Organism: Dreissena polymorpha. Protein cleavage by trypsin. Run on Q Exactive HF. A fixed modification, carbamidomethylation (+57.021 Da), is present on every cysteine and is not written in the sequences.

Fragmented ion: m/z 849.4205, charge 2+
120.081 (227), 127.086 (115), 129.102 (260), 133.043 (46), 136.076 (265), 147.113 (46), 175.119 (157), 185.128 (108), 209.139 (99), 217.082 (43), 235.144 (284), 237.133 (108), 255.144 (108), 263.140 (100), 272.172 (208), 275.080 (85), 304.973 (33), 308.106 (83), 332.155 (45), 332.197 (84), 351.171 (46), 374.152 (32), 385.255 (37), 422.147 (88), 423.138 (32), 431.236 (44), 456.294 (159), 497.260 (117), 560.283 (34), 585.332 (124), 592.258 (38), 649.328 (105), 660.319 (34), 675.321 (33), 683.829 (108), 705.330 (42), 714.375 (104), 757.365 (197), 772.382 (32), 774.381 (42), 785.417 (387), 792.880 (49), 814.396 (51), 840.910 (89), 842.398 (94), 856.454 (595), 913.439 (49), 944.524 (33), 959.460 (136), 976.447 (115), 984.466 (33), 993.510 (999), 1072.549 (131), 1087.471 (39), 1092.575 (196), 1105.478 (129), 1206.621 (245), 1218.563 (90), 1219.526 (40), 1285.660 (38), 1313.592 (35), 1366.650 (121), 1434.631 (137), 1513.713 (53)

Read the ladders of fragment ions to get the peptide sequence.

Neutral precursor mass: 1696.826 Da, from m/z 849.4205 at charge 2+.

With water plus a proton (19.018) as the starting point, the y ladder from the C-terminus reads:
y1 175.119: +156.101 = R
y2 272.172: +97.053 = P
y3 385.255: +113.083 = L/I
y4 456.294: +71.039 = A
y5 585.332: +129.038 = E
y6 714.375: +129.043 = E
y7 785.417: +71.042 = A
y8 856.454: +71.037 = A
y9 993.510: +137.056 = H
y10 1092.575: +99.065 = V
y11 1206.621: +114.046 = N
y12 1366.650: +160.029 = C(+57.02)
y13 1513.713: +147.063 = F
Last y ion to whole peptide (MH+): 184.12 = a gap that may be A + L/I (this step gives no order)

Starting from a proton (1.007), the b series reads from the N-terminus:
b2 185.128: +184.121 = a gap that may be A + L/I (this step gives no order)
b3 332.197: +147.069 = F
b 705.330: +373.133 = a gap (residues unknown)
b 842.398: +137.068 = H
b 913.439: +71.041 = A
b 984.466: +71.027 = A
b 1313.592: +329.126 = a gap (residues unknown)
From the last b ion to the whole peptide (MH+, less water): 366.23 = a gap (residues unknown)

What the steps support is [184.121]FCNVHAAEEALPR; they leave the rest open. I and L are not distinguished.

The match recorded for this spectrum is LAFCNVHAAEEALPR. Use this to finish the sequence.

184.121 Da is LA, whose residues add up to 184.121.
Its calculated mass is 1696.836 Da, and the precursor gives 1696.826.

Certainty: 90%
Fragment assignments:
120.081 imm. F
133.043 imm. C(cam)
175.119 y1
185.128 b2
209.139 internal VH-CO
237.133 internal VH
255.144 y2-NH3
272.172 y2
275.080 internal CN
308.106 internal FC
332.197 b3
385.255 y3
422.147 internal FCN
456.294 y4
497.260 y9^2
585.332 y5
675.321 y12-NH3^2
683.829 y12^2
705.330 b6
714.375 y6
757.365 y13^2
785.417 y7
792.880 y14^2
814.396 a7
840.910 parent-NH3^2
842.398 b7
856.454 y8
913.439 b8
984.466 b9
993.510 y9
1092.575 y10
1206.621 y11
1313.592 b12
1366.650 y12
1513.713 y13